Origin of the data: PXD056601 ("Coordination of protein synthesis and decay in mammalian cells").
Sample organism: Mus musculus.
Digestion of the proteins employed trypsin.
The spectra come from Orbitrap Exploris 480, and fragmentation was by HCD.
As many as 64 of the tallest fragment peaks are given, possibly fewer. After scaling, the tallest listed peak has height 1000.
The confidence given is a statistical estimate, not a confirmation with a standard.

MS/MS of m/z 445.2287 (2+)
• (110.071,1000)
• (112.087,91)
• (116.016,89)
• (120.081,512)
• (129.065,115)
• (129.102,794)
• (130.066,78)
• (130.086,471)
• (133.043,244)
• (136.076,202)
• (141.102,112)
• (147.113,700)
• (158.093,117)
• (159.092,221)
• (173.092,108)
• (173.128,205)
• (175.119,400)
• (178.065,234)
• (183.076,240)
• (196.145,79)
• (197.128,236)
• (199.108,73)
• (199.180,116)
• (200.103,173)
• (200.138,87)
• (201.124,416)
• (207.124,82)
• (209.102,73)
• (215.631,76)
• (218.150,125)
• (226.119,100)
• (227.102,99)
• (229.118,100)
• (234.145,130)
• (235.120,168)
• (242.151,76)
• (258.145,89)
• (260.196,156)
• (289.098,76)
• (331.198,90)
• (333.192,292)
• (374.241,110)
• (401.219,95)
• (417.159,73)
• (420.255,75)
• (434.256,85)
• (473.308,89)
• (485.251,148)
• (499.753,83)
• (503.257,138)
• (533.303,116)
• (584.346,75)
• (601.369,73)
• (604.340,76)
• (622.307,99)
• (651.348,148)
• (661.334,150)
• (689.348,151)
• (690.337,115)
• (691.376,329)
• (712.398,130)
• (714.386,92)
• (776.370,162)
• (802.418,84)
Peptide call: LSWAQER (prob. 98%)
Modified residues: none
Molecular formula: C39H60N12O12
Calculated monoisotopic mass: 888.4454 Da
Mass error: -2.8 ppm
Matched intensity: 16%
Bonds covered: 4 of 6
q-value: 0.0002
From protein: Hydroxyacylglutathione hydrolase-like protein (Haghl, Q9DB32)
Protein positions: 197-203
Order taken from the database: A4-E6
Fragment matches:
• (110.071,1000) (?)
• (112.087,91) (R-17 immonium)
• (116.016,89) (?)
• (120.081,512) (?)
• (129.065,115) (?)
• (129.102,794) (?)
• (130.066,78) (?)
• (130.086,471) (?)
• (133.043,244) (?)
• (136.076,202) (?)
• (141.102,112) (?)
• (147.113,700) (?)
• (158.093,117) (y1-17)
• (159.092,221) (W immonium)
• (173.092,108) (?)
• (173.128,205) (a2)
• (175.119,400) (y1)
• (178.065,234) (?)
• (183.076,240) (?)
• (196.145,79) (?)
• (197.128,236) (?)
• (199.108,73) (?)
• (199.180,116) (?)
• (200.103,173) (?)
• (200.138,87) (?)
• (201.124,416) (b2)
• (207.124,82) (?)
• (209.102,73) (?)
• (215.631,76) (?)
• (218.150,125) (?)
• (226.119,100) (?)
• (227.102,99) (?)
• (229.118,100) (?)
• (234.145,130) (?)
• (235.120,168) (?)
• (242.151,76) (?)
• (258.145,89) (?)
• (260.196,156) (?)
• (289.098,76) (?)
• (331.198,90) (?)
• (333.192,292) (?)
• (374.241,110) (?)
• (401.219,95) (?)
• (417.159,73) (?)
• (420.255,75) (?)
• (434.256,85) (?)
• (473.308,89) (?)
• (485.251,148) (y4-18)
• (499.753,83) (?)
• (503.257,138) (y4)
• (533.303,116) (?)
• (584.346,75) (?)
• (601.369,73) (?)
• (604.340,76) (?)
• (622.307,99) (?)
• (651.348,148) (?)
• (661.334,150) (?)
• (689.348,151) (?)
• (690.337,115) (?)
• (691.376,329) (?)
• (712.398,130) (?)
• (714.386,92) (?)
• (776.370,162) (y6)
• (802.418,84) (?)